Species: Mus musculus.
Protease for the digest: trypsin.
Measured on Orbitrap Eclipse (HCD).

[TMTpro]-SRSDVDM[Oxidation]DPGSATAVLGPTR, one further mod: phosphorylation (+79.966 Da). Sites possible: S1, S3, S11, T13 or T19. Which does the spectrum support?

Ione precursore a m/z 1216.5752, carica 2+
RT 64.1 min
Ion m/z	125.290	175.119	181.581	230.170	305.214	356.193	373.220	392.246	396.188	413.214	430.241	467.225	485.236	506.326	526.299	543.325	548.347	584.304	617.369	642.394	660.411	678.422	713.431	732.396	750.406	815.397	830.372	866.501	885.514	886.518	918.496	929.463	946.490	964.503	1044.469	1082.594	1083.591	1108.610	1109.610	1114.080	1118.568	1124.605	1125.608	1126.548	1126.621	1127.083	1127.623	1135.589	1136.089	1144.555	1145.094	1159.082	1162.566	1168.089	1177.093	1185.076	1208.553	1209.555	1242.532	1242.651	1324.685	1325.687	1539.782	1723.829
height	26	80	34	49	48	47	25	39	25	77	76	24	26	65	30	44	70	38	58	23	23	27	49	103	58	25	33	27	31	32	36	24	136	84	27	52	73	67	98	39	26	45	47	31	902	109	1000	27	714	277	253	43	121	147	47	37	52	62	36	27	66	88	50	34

The modified residue is S3: [TMTpro]-SRS[Phospho]DVDM[Oxidation]DPGSATAVLGPTR. A fit to b1 at 392.246 and b2 at 548.347 is obtained with S3 and not with S1. b4 at 830.372, b6 at 1044.469 and y12 at 1126.621 will fit S3 but will not fit S11. The assignment to S3 agrees with b4 at 830.372, y9 at 885.514 and y12 at 1126.621, while the assignment to T13 does not.

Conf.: very high, 98%
Explained peaks: 1127.62 is y12 iso1 | 1126.62 is y12 | 946.49 is b6-H3PO4 | 732.40 is b4-H3PO4 | 1325.69 is y14-CH4SO iso1 | 175.12 is y1 | 413.21 is y4-NH3 | 430.24 is y4 | 548.35 is b2 | 1108.61 is y12-H2O | 1324.69 is y14-CH4SO | 1209.56 is b8-H3PO4 iso1 | 617.37 is b3-H3PO4 | 1208.55 is b8-H3PO4 | 713.43 is y7 | 305.21 is tag ion | 356.19 is y3-NH3 | 543.33 is y5 | 392.25 is b1 | 1242.53 is b8-CH4SO | 830.37 is b4 | 886.52 is y9 iso1 | 885.51 is y9 | 526.30 is y5-NH3 | 1044.47 is b6 | 485.24 is internal PGSATA | 373.22 is y3 | 642.39 is y6